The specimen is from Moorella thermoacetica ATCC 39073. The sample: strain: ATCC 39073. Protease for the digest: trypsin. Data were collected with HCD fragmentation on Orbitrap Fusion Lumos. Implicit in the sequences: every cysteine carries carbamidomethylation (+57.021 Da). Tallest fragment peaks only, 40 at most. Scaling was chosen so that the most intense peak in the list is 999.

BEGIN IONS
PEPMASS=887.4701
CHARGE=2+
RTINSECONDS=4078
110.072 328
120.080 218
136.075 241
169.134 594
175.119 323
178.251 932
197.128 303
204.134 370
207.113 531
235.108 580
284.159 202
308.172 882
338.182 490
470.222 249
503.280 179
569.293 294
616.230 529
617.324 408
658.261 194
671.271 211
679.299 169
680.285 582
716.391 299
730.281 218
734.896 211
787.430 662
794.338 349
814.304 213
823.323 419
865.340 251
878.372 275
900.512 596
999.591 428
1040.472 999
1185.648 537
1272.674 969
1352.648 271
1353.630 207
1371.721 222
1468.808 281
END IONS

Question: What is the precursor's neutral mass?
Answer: 1772.926 Da, found by subtracting 1.00728 from the m/z and multiplying the difference by 2.

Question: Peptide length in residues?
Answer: Residues: 17.

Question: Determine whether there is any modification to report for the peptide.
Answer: No modification to report.

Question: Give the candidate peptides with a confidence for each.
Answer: AYAPVSGEVIAVNENLK
How sure: 99%
Also possible: n/a

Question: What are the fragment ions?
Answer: {"Y immonium": 136.075, "a2+": 207.113, "b2+": 235.108, "PVS internal": 284.159, "PVSGE internal": 470.222, "y4+": 503.280, "PVSGEV internal": 569.293, "y5+": 617.324, "y6+": 716.391, "y14++": 734.896, "y7+": 787.430, "y8+": 900.512, "y9+": 999.591, "y11+": 1185.648, "y12+": 1272.674, "y13+": 1371.721, "y14+": 1468.808}

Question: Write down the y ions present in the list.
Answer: y4, y5, y6, y7, y8, y9, y11, y12, y13 and y14.

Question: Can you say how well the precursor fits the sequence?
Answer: With a calculated m/z of 887.4727, the error comes to -2.9 ppm.

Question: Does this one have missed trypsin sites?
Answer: None were missed.